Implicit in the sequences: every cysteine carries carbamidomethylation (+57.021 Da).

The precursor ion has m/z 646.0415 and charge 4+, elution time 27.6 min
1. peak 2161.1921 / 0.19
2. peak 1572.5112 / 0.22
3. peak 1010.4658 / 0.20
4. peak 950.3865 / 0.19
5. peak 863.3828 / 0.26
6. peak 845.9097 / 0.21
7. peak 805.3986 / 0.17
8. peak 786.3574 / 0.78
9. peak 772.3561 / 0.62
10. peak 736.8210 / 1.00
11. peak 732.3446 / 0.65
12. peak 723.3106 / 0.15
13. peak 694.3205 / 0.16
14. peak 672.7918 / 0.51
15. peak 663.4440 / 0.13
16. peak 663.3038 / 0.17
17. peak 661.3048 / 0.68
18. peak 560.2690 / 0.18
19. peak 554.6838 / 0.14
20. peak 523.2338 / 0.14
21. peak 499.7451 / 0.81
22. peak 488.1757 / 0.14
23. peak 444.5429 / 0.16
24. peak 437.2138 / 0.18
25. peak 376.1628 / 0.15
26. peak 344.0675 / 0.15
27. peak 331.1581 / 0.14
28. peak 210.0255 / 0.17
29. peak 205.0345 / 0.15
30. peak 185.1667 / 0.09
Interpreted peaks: {"y3": 437.2138, "y5": 661.3048, "y5^2": 331.1581, "y6": 732.3446, "y7": 863.3828, "b8^2": 499.7451, "b11^2": 672.7918, "b13^2": 736.8210, "b14^2": 786.3574}
Candidate: LRRECPADECGAGVFMASHFDR
Assignment confidence: 90%
PTMs: only the fixed ones; Error: -2.0 ppm; Explained intensity: 56%; Bonds covered: 8 of 21; From protein: Ubiquitin-ribosomal protein eS31 fusion protein (UBIQ, B9ELE8); Organism: Salmo salar; Order not fixed by the main ion series: L1-D8, E9-G11, A12-G13, S18-H19, F20-R22

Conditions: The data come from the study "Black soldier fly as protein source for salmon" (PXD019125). Material from Salmo salar was analysed. Sample conditions: material: skin mucus; time: 7 weeks of feeding. The digestion used trypsin. Run on Q Exactive, fragmented with HCD.